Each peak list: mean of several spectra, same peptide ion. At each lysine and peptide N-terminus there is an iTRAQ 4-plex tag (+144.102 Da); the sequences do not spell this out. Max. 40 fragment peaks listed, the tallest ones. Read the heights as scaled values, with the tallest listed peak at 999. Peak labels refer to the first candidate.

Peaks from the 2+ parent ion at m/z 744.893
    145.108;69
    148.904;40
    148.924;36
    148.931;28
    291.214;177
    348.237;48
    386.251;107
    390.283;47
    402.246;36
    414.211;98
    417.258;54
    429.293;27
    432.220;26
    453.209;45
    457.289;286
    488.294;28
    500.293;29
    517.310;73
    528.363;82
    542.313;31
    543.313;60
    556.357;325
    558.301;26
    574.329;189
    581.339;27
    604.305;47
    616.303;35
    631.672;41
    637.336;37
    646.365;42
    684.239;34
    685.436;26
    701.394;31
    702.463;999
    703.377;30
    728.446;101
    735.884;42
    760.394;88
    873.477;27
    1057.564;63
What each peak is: 291.21 (y1), 517.31 (y3), 574.33 (y4), 703.38 (y5), 760.39 (y6), 873.48 (y7), 1057.56 (y9), 432.22 (b3), 616.30 (b5), 402.25 (y2-H2O), 414.21 (b3-H2O), 735.88 (parent-H2O^2+), 145.11 (tag ion)
Top hit: ADTPSLGEGPEK (almost certain)
Mods: only the fixed ones
Calculated mass: 1487.7711 Da
Matched intensity: 26%
Bond coverage: 7 of 11

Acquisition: Source species: Plasmodium falciparum. Tandem mass spectra were obtained by HCD.